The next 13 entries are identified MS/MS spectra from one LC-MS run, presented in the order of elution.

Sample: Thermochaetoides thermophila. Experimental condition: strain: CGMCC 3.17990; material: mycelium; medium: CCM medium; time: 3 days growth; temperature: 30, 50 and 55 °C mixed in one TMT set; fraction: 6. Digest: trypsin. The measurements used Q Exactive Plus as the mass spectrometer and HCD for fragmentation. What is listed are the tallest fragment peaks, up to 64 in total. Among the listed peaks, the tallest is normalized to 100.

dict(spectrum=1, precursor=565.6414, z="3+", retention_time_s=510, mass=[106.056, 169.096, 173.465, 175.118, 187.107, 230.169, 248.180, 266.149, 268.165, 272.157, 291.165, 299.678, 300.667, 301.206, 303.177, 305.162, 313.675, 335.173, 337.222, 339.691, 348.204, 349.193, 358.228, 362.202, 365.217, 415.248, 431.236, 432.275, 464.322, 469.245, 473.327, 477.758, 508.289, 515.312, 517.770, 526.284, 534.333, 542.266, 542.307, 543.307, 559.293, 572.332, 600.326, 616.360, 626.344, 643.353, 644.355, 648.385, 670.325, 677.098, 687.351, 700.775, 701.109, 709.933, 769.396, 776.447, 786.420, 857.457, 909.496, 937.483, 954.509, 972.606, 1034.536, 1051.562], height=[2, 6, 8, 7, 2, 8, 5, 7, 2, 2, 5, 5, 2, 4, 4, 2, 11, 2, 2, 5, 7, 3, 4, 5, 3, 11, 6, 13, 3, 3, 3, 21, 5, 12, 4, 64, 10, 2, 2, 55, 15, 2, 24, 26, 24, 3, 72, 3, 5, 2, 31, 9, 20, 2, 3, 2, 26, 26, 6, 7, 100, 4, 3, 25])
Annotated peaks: y8 (954.51), b5 (644.36), y9^2+ (526.28), b4 (543.31), y5 (687.35), y7 (857.46), y6 (786.42), a5 (616.36), y9 (1051.56), b5-H2O (626.34), y8^2+ (477.76), y4 (559.29), a4 (515.31), b3 (415.25), intact tag (230.17), y8-NH3 (937.48), int(PPA) (266.15), y1 (175.12), y3 (431.24), b8 (909.50), int(PA) (169.10), y5-NH3 (670.33), y9-NH3^2+ (517.77), y2 (303.18), b2 (358.23), b1 (301.21), int(PPAV) (365.22), y6-NH3 (769.40), y9-NH3 (1034.54), y8-NH3^2+ (469.25), y4-NH3 (542.27), int(PAV) (268.17)
Possible sequences:
1. (+229.16)-AGGQTPPAVQQQQR (confidence 0.99)

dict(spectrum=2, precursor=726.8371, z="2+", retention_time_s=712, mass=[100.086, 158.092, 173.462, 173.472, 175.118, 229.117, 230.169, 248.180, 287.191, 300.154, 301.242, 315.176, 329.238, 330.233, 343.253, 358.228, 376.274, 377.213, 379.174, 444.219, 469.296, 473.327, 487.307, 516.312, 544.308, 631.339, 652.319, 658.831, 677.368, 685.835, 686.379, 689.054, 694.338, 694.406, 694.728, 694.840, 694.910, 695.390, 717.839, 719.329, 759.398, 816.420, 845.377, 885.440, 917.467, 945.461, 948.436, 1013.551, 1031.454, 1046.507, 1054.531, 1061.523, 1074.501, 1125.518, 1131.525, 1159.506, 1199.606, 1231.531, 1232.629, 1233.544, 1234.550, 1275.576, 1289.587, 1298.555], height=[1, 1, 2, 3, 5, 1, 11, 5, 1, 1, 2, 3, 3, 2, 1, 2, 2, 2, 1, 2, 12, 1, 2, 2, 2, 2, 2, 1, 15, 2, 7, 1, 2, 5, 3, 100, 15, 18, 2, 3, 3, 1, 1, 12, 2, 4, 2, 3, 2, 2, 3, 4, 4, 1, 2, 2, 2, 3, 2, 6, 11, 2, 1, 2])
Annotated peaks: precursor-CH4SO^2+ (694.84), intact tag (230.17), y1 (175.12), b7 (945.46), b8 (1074.50), y3-CH4SO (315.18), b5 (759.40), b3 (544.31), y9-CH4SO (1031.45), b2 (358.23), b4 (631.34), precursor-H2O^2+ (717.84), y4-CH4SO (444.22), a3 (516.31), b9 (1131.53), a8 (1046.51), a7 (917.47), a2 (330.23), b1 (287.19), b6 (816.42), y8-CH4SO (845.38), y3 (379.17), y1-NH3 (158.09)
Possible sequences:
1. (+229.16)-GAWSQGEEGM(+15.99)R (confidence 0.90)

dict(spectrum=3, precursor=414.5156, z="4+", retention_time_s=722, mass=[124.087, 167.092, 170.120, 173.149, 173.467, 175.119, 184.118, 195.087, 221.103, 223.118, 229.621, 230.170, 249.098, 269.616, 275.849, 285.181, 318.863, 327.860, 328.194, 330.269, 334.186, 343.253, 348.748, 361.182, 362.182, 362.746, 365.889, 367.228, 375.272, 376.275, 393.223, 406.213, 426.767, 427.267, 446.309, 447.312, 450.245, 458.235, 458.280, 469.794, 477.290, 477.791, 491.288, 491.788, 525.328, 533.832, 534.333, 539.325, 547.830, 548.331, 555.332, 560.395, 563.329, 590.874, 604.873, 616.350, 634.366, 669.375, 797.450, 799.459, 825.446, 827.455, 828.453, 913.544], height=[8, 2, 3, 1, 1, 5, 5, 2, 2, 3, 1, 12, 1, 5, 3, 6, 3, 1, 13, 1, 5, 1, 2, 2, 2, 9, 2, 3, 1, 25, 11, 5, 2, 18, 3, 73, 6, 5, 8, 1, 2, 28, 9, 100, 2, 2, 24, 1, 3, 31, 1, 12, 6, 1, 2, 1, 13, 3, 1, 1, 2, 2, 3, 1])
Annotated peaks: b4^2+ (491.79), y2 (447.31), b5^2+ (548.33), y1 (376.28), b3^2+ (427.27), b4^3+ (328.19), intact tag (230.17), y3 (560.40), b2^2+ (362.75), b3^3+ (285.18), b1^2+ (184.12), b1 (367.23), b5^3+ (365.89), b6^2+ (604.87), b5-H2O^2+ (539.33), int(K(+229.16)EE) (616.35)
Possible sequences:
1. (+229.16)-HK(+229.16)EELIAK(+229.16) (confidence 0.99)

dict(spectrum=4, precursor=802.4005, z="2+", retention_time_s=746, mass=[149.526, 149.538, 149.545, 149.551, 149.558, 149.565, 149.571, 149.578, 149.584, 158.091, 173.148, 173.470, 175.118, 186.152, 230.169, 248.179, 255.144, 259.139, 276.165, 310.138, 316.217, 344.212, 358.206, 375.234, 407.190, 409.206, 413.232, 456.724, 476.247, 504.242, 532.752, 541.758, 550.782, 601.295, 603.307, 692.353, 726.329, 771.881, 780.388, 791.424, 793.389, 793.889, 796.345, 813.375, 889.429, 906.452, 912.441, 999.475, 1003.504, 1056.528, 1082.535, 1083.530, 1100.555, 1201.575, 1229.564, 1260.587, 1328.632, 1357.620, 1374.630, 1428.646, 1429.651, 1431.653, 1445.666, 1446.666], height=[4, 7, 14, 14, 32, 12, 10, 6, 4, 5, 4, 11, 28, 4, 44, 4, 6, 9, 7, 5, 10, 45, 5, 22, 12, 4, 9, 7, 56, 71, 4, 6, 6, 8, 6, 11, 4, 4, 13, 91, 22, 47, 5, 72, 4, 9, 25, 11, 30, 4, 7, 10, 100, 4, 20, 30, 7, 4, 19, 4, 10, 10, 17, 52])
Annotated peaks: y10 (1100.56), y7 (791.42), b5 (813.38), b2 (504.24), a2 (476.25), precursor-NH3^2+ (793.89), b1 (344.21), intact tag (230.17), y9 (1003.50), y11 (1260.59), y1 (175.12), b6 (912.44), y3 (375.23), precursor-H2O^2+ (793.39), b9 (1229.56), b7 (999.48), y6 (692.35), a1 (316.22), y10-NH3 (1083.53), y8 (906.45), y2-NH3 (259.14), b3 (601.30), y2 (276.17), b10 (1328.63), y10^2+ (550.78), int(PPD) (310.14), y3-NH3 (358.21), b5-NH3 (796.35), y1-NH3 (158.09), y8-NH3 (889.43), a9 (1201.58), int(PPDV) (409.21)
Possible sequences:
1. (+229.16)-NC(+57.02)PPDVSTEVTR (confidence 0.99)

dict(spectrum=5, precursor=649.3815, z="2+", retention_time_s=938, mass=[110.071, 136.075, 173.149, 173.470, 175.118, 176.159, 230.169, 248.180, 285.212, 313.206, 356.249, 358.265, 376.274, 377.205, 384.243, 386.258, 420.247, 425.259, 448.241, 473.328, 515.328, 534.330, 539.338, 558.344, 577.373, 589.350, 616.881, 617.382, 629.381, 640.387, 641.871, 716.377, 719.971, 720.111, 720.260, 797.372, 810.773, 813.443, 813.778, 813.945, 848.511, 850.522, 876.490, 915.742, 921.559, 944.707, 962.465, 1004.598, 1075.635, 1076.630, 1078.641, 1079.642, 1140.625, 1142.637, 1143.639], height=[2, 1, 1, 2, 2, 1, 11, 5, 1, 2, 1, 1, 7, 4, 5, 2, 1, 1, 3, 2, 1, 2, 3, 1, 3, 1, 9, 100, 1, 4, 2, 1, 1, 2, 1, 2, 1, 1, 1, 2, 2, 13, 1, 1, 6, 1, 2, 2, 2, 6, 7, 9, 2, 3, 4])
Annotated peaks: precursor-CH4SO^2+ (617.38), y5 (850.52), intact tag (230.17), y1 (376.27), y6 (921.56), b2-CH4SO (384.24), y3 (640.39), b1 (377.21), y2 (539.34), b2 (448.24), immonium Y (136.08), a2 (420.25), y1-H2O (358.27)
Possible sequences:
1. (+229.16)-M(+15.99)APITYK(+229.16) (confidence 0.99)

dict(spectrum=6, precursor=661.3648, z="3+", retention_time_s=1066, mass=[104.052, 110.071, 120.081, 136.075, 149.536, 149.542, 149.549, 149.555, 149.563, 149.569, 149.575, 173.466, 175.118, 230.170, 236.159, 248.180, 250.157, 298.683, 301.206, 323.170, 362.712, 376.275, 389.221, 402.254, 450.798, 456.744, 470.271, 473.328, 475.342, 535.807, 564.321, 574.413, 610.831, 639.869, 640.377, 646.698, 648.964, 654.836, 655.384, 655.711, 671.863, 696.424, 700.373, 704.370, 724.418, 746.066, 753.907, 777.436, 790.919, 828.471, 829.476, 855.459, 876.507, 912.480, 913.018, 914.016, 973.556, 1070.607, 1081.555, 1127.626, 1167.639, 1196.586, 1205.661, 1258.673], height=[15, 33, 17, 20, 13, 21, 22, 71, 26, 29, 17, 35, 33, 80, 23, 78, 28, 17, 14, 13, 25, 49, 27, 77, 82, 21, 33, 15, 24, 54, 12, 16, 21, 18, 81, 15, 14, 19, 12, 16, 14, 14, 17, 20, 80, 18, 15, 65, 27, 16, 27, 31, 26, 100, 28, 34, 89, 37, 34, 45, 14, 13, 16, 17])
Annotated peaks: b7 (912.48), y9 (973.56), y6 (640.38), b5 (724.42), intact tag (230.17), b2 (402.25), y7 (777.44), y10^2+ (535.81), y11 (1127.63), y10 (1070.61), immonium H (110.07), y1 (175.12), y4 (470.27), b6 (855.46), y15^2+ (790.92), y7^2+ (389.22), y8 (876.51), b12^2+ (700.37), y12 (1258.67), b10 (1205.66), immonium M (104.05), b1 (301.21), a5 (696.42), b11^2+ (671.86), int(PPQ) (323.17), y11^2+ (564.32)
Possible sequences:
1. (+229.16)-ATPPQMGPPVHGLPTPR (confidence 0.99)

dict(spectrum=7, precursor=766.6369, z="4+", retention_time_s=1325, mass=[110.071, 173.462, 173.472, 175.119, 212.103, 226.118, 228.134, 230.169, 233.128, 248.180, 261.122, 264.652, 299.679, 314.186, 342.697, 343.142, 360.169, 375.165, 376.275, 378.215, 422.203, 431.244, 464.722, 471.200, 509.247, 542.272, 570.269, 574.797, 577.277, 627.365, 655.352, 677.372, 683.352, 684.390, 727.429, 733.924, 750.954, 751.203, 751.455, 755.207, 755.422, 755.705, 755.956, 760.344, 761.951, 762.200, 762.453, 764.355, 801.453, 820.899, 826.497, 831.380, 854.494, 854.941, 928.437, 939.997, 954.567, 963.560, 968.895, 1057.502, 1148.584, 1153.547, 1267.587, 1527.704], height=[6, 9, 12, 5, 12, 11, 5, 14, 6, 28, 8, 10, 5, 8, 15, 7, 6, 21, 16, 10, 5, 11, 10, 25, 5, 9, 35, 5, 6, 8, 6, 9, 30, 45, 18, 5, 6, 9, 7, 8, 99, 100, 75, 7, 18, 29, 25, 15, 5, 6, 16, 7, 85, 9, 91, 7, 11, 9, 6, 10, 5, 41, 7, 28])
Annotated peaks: b7 (755.42), y9 (928.44), b8 (854.49), b6 (684.39), y11 (1153.55), int(PGGMQV) (570.27), y14 (1527.70), int(PGGMQ) (471.20), int(PYN) (375.17), a7 (727.43), a8 (826.50), y14^2+ (764.36), intact tag (230.17), int(NP) (212.10), b3 (431.24), int(PQ) (226.12), y9^2+ (464.72), b5 (627.37), int(PY) (261.12), y12 (1267.59), y7 (760.34), int(PGGM) (343.14), y8 (831.38), immonium H (110.07), y11^2+ (577.28), int(PY-CO) (233.13), y15^2+ (820.90), y1 (175.12), int(QV) (228.13), y4 (509.25)
Possible sequences:
1. (+229.16)-SGGPVGAVPGGMQVIPYNPQPAGGHYGNR (confidence 0.99)

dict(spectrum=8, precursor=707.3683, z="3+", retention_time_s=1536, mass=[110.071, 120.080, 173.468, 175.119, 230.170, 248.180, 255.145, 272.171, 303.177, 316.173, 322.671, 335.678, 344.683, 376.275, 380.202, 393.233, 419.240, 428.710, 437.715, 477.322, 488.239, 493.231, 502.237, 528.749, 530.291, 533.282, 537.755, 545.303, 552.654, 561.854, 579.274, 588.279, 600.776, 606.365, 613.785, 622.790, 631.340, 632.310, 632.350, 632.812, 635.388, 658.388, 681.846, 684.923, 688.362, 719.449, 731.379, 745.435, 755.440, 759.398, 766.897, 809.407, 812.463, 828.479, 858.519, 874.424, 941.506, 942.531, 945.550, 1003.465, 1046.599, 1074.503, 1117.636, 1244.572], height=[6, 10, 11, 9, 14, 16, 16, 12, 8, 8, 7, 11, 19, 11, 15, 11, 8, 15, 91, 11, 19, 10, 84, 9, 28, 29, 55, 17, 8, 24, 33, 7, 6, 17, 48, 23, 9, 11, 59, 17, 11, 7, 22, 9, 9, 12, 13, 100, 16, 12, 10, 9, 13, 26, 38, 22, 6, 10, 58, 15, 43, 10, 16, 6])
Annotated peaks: y6 (745.44), b6^2+ (437.72), b7^2+ (502.24), y5 (632.35), y8 (945.55), b8^2+ (537.76), y9 (1046.60), y7 (858.52), b9-H2O^2+ (579.27), y4 (533.28), b2 (530.29), b10-H2O^2+ (622.79), b6 (874.42), b4^2+ (344.68), y2-NH3 (255.15), y10 (1117.64), b6-H2O^2+ (428.71), b5^2+ (380.20), b7 (1003.47), intact tag (230.17), y2 (272.17), b5 (759.40), b1 (393.23), b4-H2O^2+ (335.68), immonium F (120.08), b7-H2O^2+ (493.23), b8 (1074.50), b8-H2O^2+ (528.75), y1 (175.12), b3 (631.34), b4 (688.36), b3^2+ (316.17), y3 (419.24), b9^2+ (588.28), immonium H (110.07), b10-H2O (1244.57)
Possible sequences:
1. (+229.16)-YHTGADEATSIIVNFPR (confidence 0.99)

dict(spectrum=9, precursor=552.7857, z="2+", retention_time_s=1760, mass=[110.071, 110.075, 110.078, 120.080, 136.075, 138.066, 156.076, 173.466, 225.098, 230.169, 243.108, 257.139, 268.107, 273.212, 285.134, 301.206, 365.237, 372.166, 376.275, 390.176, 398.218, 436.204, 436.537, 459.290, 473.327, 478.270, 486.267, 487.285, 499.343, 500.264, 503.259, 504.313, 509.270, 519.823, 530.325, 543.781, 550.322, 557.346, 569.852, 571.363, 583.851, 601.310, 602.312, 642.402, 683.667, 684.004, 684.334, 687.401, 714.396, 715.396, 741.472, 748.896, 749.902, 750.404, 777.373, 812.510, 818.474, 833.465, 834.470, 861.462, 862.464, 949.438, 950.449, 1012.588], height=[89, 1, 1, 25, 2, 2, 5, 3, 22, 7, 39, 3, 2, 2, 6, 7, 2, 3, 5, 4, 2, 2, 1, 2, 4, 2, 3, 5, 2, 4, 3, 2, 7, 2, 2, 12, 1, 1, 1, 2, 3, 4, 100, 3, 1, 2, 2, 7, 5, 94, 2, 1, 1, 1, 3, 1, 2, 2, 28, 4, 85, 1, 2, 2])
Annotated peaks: b3 (602.31), b4 (715.40), immonium H (110.07), b5 (862.46), y2 (243.11), a5 (834.47), immonium F (120.08), y2-H2O (225.10), precursor-H2O^2+ (543.78), b1 (301.21), a4 (687.40), intact tag (230.17), int(FH) (285.13), b2 (487.29), b6^2+ (500.26), y3 (390.18), y3-H2O (372.17), int(FH-CO) (257.14), y4 (503.26), a1 (273.21), a2 (459.29), int(LFH) (398.22)
Possible sequences:
1. (+229.16)-AWDLFHS (confidence 0.99)

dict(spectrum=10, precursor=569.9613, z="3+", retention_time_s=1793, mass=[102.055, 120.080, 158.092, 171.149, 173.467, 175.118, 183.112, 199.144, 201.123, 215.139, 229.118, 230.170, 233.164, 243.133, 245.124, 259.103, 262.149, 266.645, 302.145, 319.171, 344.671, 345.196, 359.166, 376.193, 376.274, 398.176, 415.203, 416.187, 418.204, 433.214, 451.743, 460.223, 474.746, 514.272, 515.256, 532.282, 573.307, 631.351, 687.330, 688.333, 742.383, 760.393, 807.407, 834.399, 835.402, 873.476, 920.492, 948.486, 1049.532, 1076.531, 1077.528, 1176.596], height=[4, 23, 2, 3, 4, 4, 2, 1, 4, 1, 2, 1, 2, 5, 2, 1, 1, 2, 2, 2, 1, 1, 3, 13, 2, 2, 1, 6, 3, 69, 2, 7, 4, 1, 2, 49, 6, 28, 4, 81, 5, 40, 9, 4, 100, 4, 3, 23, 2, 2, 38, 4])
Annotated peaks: b5 (835.40), b4 (688.33), y5 (433.21), y6 (532.28), y8 (760.39), b7 (1077.53), y7 (631.35), b6 (948.49), immonium F (120.08), y4 (376.19), a5 (807.41), b2 (460.22), y5-NH3 (416.19), b3 (573.31), y8-H2O (742.38), int(IE) (243.13), y1 (175.12), b8 (1176.60), y9 (873.48), int(DI-CO) (201.12), immonium E (102.06), int(VV-CO) (171.15), a6 (920.49), y4-NH3 (359.17), int(DI) (229.12), y3-NH3 (302.15), y3 (319.17), y6-NH3 (515.26), y1-NH3 (158.09), a7 (1049.53), y6^2+ (266.65), y2-NH3 (245.12), int(GGGS) (259.10), int(IE-CO) (215.14), b1 (345.20), intact tag (230.17), y5-H2O (415.20), int(VV) (199.14), y2 (262.15), y6-H2O (514.27)
Possible sequences:
1. (+229.16)-DDIDFIEVVGGGSR (confidence 0.99)

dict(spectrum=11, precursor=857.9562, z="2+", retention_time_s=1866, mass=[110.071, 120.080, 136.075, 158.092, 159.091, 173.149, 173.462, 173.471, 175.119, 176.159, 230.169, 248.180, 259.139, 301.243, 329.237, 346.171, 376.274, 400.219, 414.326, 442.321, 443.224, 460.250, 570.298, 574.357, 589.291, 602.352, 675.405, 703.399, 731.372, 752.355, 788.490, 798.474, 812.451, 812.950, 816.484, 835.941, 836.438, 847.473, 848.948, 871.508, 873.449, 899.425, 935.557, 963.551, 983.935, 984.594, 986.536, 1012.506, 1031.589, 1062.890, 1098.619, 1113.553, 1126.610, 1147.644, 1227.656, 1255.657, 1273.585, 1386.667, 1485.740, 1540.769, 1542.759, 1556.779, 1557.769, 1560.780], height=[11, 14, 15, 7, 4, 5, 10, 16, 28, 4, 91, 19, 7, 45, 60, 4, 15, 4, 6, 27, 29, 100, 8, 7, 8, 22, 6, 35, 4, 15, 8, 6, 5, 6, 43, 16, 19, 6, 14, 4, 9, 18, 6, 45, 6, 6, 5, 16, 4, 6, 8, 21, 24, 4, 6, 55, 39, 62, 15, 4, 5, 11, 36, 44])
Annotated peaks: y4 (460.25), intact tag (230.17), y11 (1386.67), b1 (329.24), b8 (1255.66), a1 (301.24), b6 (963.55), b5 (816.48), y10 (1273.59), b4 (703.40), y4-NH3 (443.22), y1 (175.12), b2 (442.32), b7 (1126.61), b3 (602.35), y9 (1113.55), y7 (899.43), y8 (1012.51), immonium Y (136.08), y6 (752.36), immonium F (120.08), precursor-H2O^2+ (848.95), y5 (589.29), a7 (1098.62), a5 (788.49), y2-NH3 (259.14), a3 (574.36), y1-NH3 (158.09), b5-H2O (798.47), a6 (935.56), a8 (1227.66), a4 (675.41), a2 (414.33), y3-NH3 (346.17)
Possible sequences:
1. (+229.16)-VLC(+57.02)TLFYEPSTR (confidence 0.99)

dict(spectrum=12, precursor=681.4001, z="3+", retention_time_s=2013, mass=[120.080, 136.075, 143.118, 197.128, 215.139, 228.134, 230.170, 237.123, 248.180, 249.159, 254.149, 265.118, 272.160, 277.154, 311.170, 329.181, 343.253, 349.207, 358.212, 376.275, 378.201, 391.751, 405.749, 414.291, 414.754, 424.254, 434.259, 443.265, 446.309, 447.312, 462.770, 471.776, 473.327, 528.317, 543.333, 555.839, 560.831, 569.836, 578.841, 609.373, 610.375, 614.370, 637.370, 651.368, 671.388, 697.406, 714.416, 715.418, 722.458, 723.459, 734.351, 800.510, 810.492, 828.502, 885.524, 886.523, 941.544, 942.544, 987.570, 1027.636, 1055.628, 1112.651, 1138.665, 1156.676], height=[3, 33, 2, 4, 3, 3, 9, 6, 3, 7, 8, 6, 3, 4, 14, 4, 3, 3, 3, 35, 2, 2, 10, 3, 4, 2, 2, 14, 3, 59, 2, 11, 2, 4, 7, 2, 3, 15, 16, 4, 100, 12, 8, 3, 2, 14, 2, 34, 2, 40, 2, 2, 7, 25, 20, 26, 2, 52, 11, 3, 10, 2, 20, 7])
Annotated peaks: y3 (610.38), y2 (447.31), b8 (942.54), y4 (723.46), y1 (376.28), b5 (715.42), immonium Y (136.08), y5 (886.52), b6 (828.50), b7 (885.52), b10-H2O (1138.67), b5-H2O (697.41), b4 (614.37), y6 (987.57), b9 (1055.63), intact tag (230.17), int(TLG-H2O) (254.15), b6-H2O (810.49), int(YL-CO) (249.16), b10 (1156.68), b3 (543.33), int(TY-CO) (237.12), int(TY) (265.12), int(TL-H2O) (197.13), int(YL) (277.15), int(TLGG) (329.18), int(LGG) (228.13), int(TL) (215.14), b1 (343.25), b2 (414.29), int(TLG) (272.16), a9 (1027.64), a6 (800.51), int(LTY) (378.20)
Possible sequences:
1. (+229.16)-IAEATLGGLTYLYAK(+229.16) (confidence 0.99)

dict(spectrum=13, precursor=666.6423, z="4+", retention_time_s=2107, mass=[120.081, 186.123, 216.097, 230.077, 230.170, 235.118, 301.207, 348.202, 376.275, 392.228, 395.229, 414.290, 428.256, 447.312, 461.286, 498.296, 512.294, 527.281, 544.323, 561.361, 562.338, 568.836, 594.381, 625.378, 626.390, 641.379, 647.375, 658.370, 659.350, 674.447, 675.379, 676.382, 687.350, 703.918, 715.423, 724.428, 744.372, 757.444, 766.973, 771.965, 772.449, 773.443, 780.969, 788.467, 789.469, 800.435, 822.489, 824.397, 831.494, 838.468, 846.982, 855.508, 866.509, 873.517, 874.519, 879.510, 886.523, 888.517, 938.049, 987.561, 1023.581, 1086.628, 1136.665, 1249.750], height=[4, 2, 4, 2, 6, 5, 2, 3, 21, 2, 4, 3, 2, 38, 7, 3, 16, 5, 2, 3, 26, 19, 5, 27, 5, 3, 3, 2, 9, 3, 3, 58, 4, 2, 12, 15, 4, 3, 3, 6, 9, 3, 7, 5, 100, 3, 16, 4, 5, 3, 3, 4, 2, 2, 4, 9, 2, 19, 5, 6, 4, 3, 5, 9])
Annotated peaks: b5 (789.47), y4 (676.38), y2 (447.31), b9^2+ (625.38), y3 (562.34), y1 (376.28), b14^2+ (888.52), b8^2+ (568.84), b13-H2O^2+ (822.49), b7^2+ (512.29), b11^2+ (724.43), b11-H2O^2+ (715.42), b9 (1249.75), y4-NH3 (659.35), b14-H2O^2+ (879.51), b12^2+ (780.97), int(PHLL) (461.29), b12-H2O^2+ (771.97), intact tag (230.17), int(PH) (235.12), b13^2+ (831.49), b15^2+ (938.05), b8 (1136.67), int(PTLTN) (527.28), int(TN) (216.10), immonium F (120.08), b7 (1023.58), b3 (561.36), b2 (414.29), int(PHL) (348.20), b4 (674.45), y3-H2O (544.32), y4-H2O (658.37), b6 (886.52), b1 (301.21), int(ND) (230.08)
Possible sequences:
1. (+229.16)-AIFLDPHLLPTLTNVLNDAK(+229.16) (confidence 0.99)